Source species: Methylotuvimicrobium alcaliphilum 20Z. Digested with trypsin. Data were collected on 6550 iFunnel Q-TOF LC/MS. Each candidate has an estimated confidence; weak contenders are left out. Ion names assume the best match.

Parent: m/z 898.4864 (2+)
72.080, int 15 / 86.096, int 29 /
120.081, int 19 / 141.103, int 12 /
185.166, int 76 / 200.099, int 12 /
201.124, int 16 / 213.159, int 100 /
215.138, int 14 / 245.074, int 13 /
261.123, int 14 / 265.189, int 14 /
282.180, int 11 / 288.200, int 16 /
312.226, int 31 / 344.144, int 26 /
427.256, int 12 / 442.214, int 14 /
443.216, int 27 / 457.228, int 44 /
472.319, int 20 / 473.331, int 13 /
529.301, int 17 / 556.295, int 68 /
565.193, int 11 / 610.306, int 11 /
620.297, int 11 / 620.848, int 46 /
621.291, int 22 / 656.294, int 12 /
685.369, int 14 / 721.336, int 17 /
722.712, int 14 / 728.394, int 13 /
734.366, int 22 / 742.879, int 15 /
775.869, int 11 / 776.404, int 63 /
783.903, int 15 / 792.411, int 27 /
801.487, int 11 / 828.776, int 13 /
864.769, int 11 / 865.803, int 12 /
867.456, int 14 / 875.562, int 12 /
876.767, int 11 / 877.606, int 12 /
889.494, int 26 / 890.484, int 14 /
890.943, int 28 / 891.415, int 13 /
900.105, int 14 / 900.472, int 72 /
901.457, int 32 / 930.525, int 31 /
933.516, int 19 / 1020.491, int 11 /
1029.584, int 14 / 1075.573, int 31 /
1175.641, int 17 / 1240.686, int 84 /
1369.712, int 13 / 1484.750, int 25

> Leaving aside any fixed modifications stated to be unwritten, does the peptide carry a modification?
Modifications to report: none.

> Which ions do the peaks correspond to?
y(2) (288.200), y(4) (472.319), y(7) (801.487), y(8) (930.525), y(9) (1029.584), y(11) (1240.686), y(11)(2+) (620.848), y(12) (1369.712), y(12)(2+) (685.369), y(13) (1484.750), y(13)(2+) (742.879), y(14)(2+) (792.411), b(2) (213.159), b(3) (312.226), b(4) (427.256), b(5) (556.295), y(13)-NH3(2+) (734.366), y(14)-NH3(2+) (783.903), a(2) (185.166), prec-H2O(2+) (889.494), int TI (215.138), int DE (245.074), int VDE (344.144), int LVDE (457.228), immonium V (72.080), immonium L/I (86.096)

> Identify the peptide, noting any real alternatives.
VLVDEPNVEDTIAILR (prob. 99%)

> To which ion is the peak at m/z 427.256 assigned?
It is b(4) at m/z 427.256: the first 4 residues (VLVD), charge 1+.

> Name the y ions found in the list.
y2, y4, y7, y8, y9, y11, y12, y13 and y14.

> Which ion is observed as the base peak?
m/z 213.159 represents b(2), namely the first 2 residues (VL), charge 1+.

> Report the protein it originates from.
Chaperone protein ClpB (clpB, G4T1Z0), residues 336 to 351.